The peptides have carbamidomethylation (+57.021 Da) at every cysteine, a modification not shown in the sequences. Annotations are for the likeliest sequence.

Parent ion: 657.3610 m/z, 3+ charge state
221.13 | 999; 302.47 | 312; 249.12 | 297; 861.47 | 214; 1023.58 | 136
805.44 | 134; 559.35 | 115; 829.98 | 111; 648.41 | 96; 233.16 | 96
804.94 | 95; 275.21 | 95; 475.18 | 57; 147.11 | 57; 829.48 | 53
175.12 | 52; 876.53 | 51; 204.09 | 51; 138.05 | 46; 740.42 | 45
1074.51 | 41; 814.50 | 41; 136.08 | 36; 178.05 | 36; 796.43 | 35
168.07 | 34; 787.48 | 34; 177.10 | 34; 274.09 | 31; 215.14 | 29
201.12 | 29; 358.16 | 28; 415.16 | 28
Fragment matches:
| m/z | ion |
|---|---|
| 147.11 | y1 |
| 221.13 | a2 |
| 249.12 | b2 |
| 275.21 | y2 |
| 358.16 | internal IED |
| 648.41 | y5 |
| 740.42 | y12^2 |
| 796.43 | y13-17^2 |
| 804.94 | y13^2 |
| 805.44 | y13^2 iso1 |
| 829.48 | y14-64^2 |
| 861.47 | y14^2 |
| 876.53 | y7 |
| 1023.58 | y8 |
First choice: TFIEDVNKFLDM[Oxidation]LIKK, near certain
PTMs: oxidation on M12
Chemical formula: C91H148N20O26S
Theoretical neutral mass: 1969.0594 Da
Share of listed intensity explained: 66%
Bonds covered: 8 of 15
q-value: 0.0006
Protein: Apolipoprotein B-100 (APOB, P04114)
Taxon: Homo sapiens
Precursor neutral mass: 1969.061 Da
Order not fixed by the main ion series: T1-F2, D5-K8, L10-D11, M12-I14

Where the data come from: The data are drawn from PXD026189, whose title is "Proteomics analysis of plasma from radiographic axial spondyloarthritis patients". This one is from Homo sapiens. Recorded for this sample: material: depleted plasma; treatment: adalimumab; clinical group: axial spondyloarthritis, responder. The proteins had been digested by trypsin. Instrument | Q Exactive HF.